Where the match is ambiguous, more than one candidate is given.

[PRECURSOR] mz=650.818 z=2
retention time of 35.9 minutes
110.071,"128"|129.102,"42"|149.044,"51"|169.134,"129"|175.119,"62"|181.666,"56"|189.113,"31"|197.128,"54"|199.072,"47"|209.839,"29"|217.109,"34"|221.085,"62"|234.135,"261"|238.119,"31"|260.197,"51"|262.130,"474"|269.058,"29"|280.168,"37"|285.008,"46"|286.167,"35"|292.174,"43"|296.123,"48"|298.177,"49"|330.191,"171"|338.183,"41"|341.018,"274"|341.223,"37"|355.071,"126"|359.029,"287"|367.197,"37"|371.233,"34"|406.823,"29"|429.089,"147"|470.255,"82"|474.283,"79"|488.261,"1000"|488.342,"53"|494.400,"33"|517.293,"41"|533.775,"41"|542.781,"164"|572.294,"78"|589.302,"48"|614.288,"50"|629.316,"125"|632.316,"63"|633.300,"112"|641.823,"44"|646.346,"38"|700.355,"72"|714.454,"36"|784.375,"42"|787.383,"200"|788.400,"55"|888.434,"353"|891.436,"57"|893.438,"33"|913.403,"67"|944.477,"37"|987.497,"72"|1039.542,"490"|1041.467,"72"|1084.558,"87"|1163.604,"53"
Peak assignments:
mz,ion
175.119,y1
338.183,y2
572.294,y4
629.316,y5
700.355,y6
787.383,y7
888.434,y8
987.497,y9
1084.558,y10
542.781,y10 2+
533.775,y10-H2O 2+
199.072,b2-H2O
296.123,b3-H2O
280.168,int(PVT-H2O)
298.177,int(PVT)
110.071,immonium H
Sequence: ESPVTSAGPHYR (prob. 0.99)
Theoretical neutral mass: 1299.6208 Da
From protein: Putative coenzyme F420-dependent oxidoreductase Rv3520c (Rv3520c, O53565)
Location: 134-145
Organism: Mycobacterium tuberculosis
Neutral mass: 1299.621 Da

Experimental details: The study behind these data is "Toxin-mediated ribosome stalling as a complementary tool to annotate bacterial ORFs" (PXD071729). The sample originates from Mycobacterium tuberculosis H37Rv. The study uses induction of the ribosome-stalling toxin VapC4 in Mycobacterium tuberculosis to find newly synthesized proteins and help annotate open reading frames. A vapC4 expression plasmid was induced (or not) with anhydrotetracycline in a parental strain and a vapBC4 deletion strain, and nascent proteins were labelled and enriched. Proteins were digested with trypsin. What were the spectra measured on? Orbitrap Eclipse.